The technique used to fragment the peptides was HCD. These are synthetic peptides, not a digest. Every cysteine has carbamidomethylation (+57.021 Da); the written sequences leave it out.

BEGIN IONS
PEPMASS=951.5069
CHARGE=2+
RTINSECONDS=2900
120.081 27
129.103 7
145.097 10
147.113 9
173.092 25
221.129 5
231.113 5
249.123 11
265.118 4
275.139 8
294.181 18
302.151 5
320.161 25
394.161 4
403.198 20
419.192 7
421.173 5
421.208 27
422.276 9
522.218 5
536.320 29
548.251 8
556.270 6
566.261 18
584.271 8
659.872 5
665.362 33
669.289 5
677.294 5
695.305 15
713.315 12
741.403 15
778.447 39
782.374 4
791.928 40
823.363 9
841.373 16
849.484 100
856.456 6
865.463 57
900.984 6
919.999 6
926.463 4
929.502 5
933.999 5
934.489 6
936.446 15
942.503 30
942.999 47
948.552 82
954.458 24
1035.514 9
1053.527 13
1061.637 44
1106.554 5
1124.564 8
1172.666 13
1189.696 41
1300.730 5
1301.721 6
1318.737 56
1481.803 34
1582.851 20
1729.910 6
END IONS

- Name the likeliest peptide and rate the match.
  #1 TAFTYEQLVALENKFK (prob. 99%)

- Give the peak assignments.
  120.081 is F immonium, 129.103 is y1-18, 145.097 is a2, 147.113 is y1, 173.092 is b2, 221.129 is internal FT-28, 231.113 is internal FT-18, 249.123 is internal FT, 265.118 is internal TY, 294.181 is y2, 302.151 is b3-18, 320.161 is b3, 394.161 is internal TYE, 403.198 is b4-18, 421.173 is internal YEQ, 421.208 is b4, 422.276 is y3, 522.218 is internal TYEQ, 536.320 is y4, 566.261 is b5-18, 584.271 is b5, 659.872 is y11^2+, 665.362 is y5, 695.305 is b6-18, 713.315 is b6, 741.403 is y12^2+, 778.447 is y6, 791.928 is y13^2+, 823.363 is b7-18, 841.373 is b7, 849.484 is y7, 856.456 is y14-18^2+, 865.463 is y14^2+, 900.984 is y15^2+, 926.463 is a8, 936.446 is b8-18, 942.503 is precursor-18^2+, 942.999 is precursor-17^2+, 948.552 is y8, 954.458 is b8, 1035.514 is b9-18, 1053.527 is b9, 1061.637 is y9, 1106.554 is b10-18, 1124.564 is b10, 1172.666 is y10-17, 1189.696 is y10, 1300.730 is y11-18, 1301.721 is y11-17, 1318.737 is y11, 1481.803 is y12, 1582.851 is y13, 1729.910 is y14

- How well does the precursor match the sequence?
  The calculated m/z is 951.5040, so the error is +3.0 ppm.

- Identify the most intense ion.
  You are looking at y7 at m/z 849.484, which corresponds to the last 7 residues (ALENKFK), charge 1+.